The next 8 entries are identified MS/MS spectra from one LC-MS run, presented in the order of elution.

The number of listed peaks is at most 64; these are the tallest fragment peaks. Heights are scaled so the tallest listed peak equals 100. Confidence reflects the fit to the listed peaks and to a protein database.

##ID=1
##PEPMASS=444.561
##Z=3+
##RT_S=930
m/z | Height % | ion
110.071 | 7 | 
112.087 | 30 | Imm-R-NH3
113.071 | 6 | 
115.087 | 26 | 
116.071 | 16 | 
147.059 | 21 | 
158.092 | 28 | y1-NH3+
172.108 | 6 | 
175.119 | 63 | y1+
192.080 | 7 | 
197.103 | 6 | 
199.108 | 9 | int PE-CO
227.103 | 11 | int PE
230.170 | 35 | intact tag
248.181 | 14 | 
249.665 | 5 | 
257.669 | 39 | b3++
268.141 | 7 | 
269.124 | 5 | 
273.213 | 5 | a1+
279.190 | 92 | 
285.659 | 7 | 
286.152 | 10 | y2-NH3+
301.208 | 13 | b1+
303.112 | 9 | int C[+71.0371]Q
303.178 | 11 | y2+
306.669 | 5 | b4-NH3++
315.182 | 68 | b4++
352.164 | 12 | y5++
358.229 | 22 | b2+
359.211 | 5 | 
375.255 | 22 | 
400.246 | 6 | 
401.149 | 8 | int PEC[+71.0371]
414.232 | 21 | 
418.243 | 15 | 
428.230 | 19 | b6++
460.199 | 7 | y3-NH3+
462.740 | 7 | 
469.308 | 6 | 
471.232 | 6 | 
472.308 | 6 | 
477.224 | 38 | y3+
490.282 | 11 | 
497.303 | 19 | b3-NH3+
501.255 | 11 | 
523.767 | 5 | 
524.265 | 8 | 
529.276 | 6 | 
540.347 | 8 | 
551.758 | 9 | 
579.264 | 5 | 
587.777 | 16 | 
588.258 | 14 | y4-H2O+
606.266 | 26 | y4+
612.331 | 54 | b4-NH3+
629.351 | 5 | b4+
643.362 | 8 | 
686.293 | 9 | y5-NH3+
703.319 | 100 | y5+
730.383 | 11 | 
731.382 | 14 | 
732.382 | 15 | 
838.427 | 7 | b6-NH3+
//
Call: [+229.1629]-AGRDPEC[+71.0371]QR
Reliability: very likely
Competing matches: nothing close
Species: Homo sapiens

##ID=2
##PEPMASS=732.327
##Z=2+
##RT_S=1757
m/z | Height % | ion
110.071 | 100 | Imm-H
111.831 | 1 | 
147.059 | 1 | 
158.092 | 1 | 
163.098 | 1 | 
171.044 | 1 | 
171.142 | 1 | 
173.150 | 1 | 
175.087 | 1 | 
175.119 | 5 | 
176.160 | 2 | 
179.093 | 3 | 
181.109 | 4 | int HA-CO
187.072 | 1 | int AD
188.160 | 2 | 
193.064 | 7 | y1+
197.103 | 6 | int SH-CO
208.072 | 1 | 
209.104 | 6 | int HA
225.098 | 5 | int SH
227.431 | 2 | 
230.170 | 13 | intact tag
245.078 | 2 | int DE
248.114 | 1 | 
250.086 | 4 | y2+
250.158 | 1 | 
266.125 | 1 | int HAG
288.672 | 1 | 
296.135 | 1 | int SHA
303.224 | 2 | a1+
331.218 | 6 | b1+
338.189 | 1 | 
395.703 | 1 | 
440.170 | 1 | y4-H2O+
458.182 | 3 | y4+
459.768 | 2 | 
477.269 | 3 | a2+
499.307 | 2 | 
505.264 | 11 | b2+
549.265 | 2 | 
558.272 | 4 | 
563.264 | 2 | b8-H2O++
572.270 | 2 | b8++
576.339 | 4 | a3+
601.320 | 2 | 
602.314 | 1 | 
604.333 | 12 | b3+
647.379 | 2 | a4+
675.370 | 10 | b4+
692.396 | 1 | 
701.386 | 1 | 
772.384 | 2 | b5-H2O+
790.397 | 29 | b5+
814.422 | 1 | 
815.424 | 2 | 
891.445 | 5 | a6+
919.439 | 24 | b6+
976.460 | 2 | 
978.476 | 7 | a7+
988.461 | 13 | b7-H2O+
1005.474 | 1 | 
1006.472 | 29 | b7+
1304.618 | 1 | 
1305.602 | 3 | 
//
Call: [+229.1629]-TC[+71.0371]VADESHAGC[+71.0371]
Reliability: very likely
Competing matches: nothing close
Species: Bos taurus

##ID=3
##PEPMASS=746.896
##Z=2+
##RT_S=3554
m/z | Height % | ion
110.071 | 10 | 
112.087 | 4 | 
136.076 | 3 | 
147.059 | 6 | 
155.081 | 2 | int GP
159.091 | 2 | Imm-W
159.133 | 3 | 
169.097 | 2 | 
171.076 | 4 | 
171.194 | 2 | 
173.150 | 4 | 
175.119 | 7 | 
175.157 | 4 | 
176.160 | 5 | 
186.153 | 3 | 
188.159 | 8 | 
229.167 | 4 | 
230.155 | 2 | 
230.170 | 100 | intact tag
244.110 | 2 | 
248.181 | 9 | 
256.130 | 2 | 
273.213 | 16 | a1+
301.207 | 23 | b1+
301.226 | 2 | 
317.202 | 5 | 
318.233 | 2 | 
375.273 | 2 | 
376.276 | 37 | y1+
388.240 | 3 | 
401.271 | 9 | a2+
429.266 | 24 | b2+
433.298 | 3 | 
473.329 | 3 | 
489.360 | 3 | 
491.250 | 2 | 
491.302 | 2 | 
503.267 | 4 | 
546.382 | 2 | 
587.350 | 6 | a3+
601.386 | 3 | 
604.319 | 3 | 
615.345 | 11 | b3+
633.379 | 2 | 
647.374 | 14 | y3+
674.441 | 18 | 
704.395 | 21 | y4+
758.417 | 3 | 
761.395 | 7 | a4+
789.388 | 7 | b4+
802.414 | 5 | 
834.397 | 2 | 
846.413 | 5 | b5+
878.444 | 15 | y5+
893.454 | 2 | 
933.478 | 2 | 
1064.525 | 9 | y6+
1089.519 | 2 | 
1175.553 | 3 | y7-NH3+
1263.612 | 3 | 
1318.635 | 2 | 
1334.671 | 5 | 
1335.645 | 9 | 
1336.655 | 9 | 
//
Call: [+229.1629]-AQWC[+71.0371]GPC[+71.0371]K[+229.1629]
Reliability: very likely
Competing matches: nothing close
Species: Homo sapiens

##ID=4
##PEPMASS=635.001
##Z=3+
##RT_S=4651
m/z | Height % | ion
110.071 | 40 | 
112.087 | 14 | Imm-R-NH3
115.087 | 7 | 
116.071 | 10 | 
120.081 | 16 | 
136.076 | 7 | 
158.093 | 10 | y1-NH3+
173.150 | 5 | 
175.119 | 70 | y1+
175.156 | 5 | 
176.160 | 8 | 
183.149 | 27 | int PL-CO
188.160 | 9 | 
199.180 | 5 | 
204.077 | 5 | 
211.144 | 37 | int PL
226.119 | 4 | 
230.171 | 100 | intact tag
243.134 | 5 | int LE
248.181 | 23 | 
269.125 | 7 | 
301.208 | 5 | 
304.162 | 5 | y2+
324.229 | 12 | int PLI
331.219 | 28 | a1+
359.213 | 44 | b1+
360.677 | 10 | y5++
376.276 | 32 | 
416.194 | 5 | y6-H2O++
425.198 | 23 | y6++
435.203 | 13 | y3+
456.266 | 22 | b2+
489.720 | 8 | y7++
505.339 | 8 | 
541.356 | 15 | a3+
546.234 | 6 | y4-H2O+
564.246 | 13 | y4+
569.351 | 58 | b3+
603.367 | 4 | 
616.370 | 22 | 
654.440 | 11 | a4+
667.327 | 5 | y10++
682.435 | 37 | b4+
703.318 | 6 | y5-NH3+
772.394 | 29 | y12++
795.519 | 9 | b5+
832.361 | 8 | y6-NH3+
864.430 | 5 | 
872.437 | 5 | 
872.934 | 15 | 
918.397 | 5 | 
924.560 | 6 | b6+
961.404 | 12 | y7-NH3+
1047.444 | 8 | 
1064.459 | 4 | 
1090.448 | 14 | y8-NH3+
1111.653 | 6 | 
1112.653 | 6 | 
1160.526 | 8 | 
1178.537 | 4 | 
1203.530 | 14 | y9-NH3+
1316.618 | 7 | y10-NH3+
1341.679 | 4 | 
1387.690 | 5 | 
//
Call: (tmt)-EPLILEEEREMER isolated at M+1
Reliability: near certain
Competing matches: nothing close
Explained intensity: 70%
Cleavages seen: 12 of 12
Species: Homo sapiens

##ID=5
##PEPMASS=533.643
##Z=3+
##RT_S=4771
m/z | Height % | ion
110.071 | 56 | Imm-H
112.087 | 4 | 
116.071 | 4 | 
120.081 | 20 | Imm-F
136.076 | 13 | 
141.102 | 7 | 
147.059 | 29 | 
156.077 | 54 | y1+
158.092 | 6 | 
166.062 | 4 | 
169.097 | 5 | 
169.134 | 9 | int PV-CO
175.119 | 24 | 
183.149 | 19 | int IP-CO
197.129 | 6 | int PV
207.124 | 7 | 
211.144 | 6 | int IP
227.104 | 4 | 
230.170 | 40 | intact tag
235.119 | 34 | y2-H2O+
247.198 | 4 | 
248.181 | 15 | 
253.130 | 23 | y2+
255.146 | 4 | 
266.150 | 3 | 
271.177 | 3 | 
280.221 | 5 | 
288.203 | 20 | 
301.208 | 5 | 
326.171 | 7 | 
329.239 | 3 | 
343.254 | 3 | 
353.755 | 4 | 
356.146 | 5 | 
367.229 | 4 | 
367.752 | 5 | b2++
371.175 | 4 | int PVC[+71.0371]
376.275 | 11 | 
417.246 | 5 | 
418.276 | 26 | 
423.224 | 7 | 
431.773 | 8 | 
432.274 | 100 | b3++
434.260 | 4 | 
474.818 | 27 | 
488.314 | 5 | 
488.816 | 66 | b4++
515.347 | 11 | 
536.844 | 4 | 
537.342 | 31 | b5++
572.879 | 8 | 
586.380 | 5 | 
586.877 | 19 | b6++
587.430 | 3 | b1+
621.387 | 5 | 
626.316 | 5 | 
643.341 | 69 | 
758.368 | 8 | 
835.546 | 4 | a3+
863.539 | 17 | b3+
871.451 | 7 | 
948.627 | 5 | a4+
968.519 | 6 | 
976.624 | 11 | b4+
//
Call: [+229.1629]-K[+229.1629]FEIPVC[+71.0371]PH
Reliability: very likely
Competing matches: nothing close
Species: Homo sapiens

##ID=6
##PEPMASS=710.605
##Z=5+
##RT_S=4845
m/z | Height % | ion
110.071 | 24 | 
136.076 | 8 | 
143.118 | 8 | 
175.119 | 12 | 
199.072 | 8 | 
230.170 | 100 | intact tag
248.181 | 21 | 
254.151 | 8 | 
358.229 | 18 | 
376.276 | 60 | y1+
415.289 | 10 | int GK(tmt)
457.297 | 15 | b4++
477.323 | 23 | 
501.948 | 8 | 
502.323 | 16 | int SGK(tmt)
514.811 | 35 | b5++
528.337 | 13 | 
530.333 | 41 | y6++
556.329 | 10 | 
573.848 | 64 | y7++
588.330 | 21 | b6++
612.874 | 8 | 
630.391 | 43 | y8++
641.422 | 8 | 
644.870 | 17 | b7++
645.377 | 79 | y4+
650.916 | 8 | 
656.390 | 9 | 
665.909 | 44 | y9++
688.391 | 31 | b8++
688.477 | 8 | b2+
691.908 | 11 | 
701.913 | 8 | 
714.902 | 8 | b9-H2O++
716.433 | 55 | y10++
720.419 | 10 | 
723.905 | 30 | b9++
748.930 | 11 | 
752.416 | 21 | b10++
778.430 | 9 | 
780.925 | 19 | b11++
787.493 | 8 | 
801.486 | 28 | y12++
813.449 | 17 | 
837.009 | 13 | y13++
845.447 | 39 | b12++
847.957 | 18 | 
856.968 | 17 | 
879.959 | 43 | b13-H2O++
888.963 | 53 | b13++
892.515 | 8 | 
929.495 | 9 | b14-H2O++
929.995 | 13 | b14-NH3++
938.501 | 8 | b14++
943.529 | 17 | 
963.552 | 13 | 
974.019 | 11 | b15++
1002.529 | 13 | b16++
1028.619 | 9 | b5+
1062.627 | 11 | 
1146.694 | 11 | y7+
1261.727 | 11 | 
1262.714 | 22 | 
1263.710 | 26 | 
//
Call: (tmt)-TK(tmt)PQDM(ox)ISAGGESVAGITAISGK(tmt)PGDK(tmt) isolated at M+1
Reliability: near certain
Competing matches: nothing close
Explained intensity: 70%
Cleavages seen: 21 of 26
Species: Homo sapiens

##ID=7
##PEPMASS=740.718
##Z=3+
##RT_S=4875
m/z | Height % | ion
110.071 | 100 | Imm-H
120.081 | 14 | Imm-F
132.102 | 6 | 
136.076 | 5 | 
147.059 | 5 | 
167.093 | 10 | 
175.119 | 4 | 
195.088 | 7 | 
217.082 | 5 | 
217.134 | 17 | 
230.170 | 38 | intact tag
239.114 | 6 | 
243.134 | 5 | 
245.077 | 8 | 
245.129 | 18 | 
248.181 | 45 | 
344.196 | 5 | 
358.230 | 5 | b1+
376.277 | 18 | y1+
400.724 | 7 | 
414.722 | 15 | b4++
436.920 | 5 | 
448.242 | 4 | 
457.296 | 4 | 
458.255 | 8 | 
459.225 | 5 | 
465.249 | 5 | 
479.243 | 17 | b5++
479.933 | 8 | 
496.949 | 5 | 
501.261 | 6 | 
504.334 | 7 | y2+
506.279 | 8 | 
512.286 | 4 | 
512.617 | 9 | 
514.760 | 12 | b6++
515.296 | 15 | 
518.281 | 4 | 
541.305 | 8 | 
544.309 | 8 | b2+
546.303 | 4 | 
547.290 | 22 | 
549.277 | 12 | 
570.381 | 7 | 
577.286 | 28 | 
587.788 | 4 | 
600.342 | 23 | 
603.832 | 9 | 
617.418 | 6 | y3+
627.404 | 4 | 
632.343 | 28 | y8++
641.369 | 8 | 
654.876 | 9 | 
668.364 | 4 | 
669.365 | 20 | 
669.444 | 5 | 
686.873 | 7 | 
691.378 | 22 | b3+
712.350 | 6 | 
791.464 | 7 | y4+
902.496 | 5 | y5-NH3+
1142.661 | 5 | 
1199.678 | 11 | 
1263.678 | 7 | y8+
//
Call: [+229.1629]-QWFHEAC[+71.0371]VQC[+71.0371]LQK[+229.1629]
Reliability: very likely
Competing matches: nothing close
Species: Homo sapiens

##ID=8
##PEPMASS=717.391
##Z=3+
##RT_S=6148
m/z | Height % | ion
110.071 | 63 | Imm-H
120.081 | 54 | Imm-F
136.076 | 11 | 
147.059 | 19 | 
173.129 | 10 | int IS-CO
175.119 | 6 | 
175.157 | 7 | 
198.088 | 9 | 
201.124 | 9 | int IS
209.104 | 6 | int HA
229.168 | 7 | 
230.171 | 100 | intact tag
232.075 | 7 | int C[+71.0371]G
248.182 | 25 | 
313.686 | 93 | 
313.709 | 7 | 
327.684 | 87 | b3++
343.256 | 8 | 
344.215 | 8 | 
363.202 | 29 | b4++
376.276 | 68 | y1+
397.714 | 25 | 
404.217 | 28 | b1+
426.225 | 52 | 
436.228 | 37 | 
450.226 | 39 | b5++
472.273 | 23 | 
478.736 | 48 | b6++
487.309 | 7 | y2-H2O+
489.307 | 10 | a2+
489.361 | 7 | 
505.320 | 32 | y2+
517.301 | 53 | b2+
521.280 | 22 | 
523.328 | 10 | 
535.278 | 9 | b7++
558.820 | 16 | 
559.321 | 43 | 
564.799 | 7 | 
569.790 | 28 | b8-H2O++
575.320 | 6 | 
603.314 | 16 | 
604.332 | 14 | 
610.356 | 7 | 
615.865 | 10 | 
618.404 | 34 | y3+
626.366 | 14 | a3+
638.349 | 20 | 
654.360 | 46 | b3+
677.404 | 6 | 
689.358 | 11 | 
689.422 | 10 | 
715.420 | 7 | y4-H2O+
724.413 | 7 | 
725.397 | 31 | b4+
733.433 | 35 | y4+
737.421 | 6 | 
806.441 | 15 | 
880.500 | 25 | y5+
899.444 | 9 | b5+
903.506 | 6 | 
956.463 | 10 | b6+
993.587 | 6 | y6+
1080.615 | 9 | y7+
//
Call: [+229.1629]-C[+71.0371]LHAC[+71.0371]GISLFDLEK[+229.1629] isolated at M+1
Reliability: very likely
Competing matches: nothing close
Species: Homo sapiens

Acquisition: This sample is of Homo sapiens origin. Sample details: strain: HUDEP2; material: cells; mixed conditions: wild type and HBB knockout. Proteolytic enzyme: trypsin. Setup: LTQ Orbitrap, HCD.